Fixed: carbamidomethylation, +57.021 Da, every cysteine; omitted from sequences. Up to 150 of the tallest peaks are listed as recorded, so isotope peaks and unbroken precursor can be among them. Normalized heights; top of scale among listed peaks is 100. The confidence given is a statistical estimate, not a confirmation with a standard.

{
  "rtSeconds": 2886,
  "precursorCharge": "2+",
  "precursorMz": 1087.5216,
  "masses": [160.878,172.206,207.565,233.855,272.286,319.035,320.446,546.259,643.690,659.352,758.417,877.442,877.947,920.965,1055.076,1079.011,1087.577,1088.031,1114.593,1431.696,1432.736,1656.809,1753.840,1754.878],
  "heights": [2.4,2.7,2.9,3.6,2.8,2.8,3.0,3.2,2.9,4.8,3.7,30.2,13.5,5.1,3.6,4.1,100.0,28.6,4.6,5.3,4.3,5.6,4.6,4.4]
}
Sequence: MTTSPPKDSDQLDVIQENR (prob. 0.90)
Elemental formula: C89H148N26O35S
Calculated monoisotopic mass: 2173.0321 Da
Mass error: -1.6 ppm
Bond coverage: 8 of 18
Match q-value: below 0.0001
Taxon: Homo sapiens
Order not fixed by the main ion series: M1-T3, P6-K7, D8-D10, Q11-D13, Q16-R19
Labelled peaks:
546.26	y4
659.35	y5 +I
758.42	y6 +V
1114.59	y9 +QLD
1431.70	y12 +DSD
1656.81	y14 +PK
1753.84	y15 +P
877.44	y15(2+)
920.97	y16(2+) +S
1079.01	parent-NH3(2+)
877.95	y15(2+) 13C

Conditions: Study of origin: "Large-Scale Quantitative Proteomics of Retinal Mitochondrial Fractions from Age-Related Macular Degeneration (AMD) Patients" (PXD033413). The sample was prepared from Homo sapiens. The sample: material: retinal pigment epithelium, organelle-enriched fraction; clinical group: early AMD (Minnesota Grading System stage 2). The proteins underwent trypsin digestion. Data were collected on Orbitrap Fusion Lumos.